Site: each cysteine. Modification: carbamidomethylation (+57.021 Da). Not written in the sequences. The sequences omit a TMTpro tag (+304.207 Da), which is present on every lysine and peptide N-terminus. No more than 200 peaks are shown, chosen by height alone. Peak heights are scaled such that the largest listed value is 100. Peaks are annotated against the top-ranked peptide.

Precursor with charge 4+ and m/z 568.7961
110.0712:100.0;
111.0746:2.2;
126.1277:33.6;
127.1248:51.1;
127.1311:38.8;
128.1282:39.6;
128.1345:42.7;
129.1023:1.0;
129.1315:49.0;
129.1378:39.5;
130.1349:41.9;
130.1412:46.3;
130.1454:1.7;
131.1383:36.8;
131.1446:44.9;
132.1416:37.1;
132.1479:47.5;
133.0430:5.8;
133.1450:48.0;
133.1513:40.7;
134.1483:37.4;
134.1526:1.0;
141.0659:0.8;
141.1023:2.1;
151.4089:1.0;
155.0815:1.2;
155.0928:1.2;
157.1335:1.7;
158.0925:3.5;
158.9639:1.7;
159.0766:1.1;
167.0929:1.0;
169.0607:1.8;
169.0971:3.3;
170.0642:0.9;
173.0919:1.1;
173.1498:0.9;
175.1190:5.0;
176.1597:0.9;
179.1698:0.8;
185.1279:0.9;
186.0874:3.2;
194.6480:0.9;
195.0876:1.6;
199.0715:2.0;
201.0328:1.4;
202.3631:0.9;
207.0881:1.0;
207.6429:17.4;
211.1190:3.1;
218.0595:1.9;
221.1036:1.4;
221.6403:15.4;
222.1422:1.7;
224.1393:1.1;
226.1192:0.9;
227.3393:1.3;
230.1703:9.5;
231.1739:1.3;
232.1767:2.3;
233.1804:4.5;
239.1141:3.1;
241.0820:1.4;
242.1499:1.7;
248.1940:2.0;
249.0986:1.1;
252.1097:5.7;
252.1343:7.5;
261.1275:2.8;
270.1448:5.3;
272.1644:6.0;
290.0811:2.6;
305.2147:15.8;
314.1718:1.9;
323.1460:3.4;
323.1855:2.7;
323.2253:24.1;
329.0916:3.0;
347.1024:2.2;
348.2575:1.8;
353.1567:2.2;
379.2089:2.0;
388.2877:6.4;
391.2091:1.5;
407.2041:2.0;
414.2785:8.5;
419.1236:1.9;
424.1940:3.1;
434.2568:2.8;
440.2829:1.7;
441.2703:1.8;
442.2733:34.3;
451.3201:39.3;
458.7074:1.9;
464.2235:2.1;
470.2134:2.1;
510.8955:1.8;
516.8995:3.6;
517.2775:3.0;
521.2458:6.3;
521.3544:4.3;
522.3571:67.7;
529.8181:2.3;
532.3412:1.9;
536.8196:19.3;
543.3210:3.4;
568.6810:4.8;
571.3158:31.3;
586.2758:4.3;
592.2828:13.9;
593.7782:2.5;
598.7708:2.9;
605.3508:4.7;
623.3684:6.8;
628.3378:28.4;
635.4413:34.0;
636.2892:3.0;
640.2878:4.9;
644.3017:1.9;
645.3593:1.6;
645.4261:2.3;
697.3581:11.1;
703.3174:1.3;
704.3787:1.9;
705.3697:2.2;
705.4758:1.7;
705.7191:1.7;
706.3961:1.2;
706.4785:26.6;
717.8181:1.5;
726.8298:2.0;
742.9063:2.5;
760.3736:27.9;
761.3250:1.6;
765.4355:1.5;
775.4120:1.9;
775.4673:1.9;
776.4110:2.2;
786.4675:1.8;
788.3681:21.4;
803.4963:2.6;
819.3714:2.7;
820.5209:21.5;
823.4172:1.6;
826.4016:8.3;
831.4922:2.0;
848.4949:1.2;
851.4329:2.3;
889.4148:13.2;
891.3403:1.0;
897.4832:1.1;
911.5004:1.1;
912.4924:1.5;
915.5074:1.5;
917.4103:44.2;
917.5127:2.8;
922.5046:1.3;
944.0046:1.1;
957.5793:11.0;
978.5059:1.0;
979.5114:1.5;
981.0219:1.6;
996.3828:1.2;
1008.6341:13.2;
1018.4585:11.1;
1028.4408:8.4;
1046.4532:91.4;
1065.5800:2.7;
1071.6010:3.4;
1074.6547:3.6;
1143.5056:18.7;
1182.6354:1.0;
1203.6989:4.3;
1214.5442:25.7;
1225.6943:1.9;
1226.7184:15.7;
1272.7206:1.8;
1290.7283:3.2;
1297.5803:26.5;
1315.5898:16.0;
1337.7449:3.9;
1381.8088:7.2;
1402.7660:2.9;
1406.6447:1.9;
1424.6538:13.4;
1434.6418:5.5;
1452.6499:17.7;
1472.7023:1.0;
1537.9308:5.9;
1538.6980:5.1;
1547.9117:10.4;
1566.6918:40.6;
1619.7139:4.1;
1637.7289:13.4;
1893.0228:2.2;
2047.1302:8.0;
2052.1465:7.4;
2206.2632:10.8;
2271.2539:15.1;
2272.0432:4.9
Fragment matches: 110.07 is imm H; 111.07 is imm H iso1; 126.13 is reporter; 127.12 is reporter; 127.13 is reporter; 128.13 is reporter; 128.13 is reporter; 129.13 is reporter; 129.14 is reporter; 130.13 is reporter; 130.14 is reporter; 130.15 is reporter; 131.14 is reporter; 131.14 is reporter; 132.14 is reporter; 132.15 is reporter; 133.04 is imm C(cam); 133.15 is reporter; 133.15 is reporter; 134.15 is reporter; 134.15 is reporter; 141.10 is int. PA-CO; 155.08 is int. AT-H2O; 157.13 is int. AL-CO; 158.09 is int. NA-CO; 169.10 is int. PA; 173.09 is int. AT; 185.13 is int. AL; 186.09 is int. NA; 211.12 is int. TH-CO; 218.06 is int. GC; 221.10 is int. TH-H2O; 221.64 is b1++; 222.14 is b1++ iso1; 239.11 is int. TH; 252.11 is int. HN; 252.13 is int. PAT-H2O; 270.14 is int. PAT; 290.08 is int. CE; 305.21 is whole tag; 323.15 is int. HNA; 329.09 is int. EGC-H2O; 347.10 is int. EGC; 353.16 is int. THN; 407.20 is int. PATH; 414.28 is a1+; 419.12 is int. CEE; 424.19 is int. ATHN; 442.27 is b1+; 451.32 is y1+; 521.25 is int. PATHN; 522.36 is y2+; 529.82 is y7++; 543.32 is a2+; 571.32 is b2+; 592.28 is int. PATHNA; 598.77 is b8-H2O++; 605.35 is y9-NH3++; 628.34 is b3+; 635.44 is y3+; 706.48 is y4+; 717.82 is b10-H2O++; 726.83 is b10++; 742.91 is y11++; 760.37 is a4+; 788.37 is b4+; 803.50 is y5-NH3+; 819.37 is b12++; 820.52 is y5+; 851.43 is y13++; 889.41 is a5+; 917.41 is b5+; 957.58 is y6+; 1018.46 is a6+; 1028.44 is b6-H2O+; 1046.45 is b6+; 1143.51 is b7+; 1214.54 is b8+; 1226.72 is y9+; 1297.58 is b9-H2O+; 1315.59 is b9+; 1337.74 is y10-H2O+; 1424.65 is a10+; 1434.64 is b10-H2O+; 1452.65 is b10+; 1538.70 is a11+; 1566.69 is b11+; 1619.71 is b12-H2O+; 1637.73 is b12+
Putative IDs:
1) HEGCEEPATHNALAK - very strong, 99%
Monoisotopic mass: 2271.1563 Da; Error: -0.4 ppm; Explained intensity: 82%; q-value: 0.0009; Order not shown by the fragments: none

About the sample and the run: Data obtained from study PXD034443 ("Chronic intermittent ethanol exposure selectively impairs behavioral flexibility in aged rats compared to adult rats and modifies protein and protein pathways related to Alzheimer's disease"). Species sampled: Rattus norvegicus. Sample conditions: material: hippocampus; time: young adult (8 weeks old at start); tmt mix: ethanol gavage and water gavage rats; fraction: 15. Digestion protease: trypsin. Source instrument: Q Exactive HF.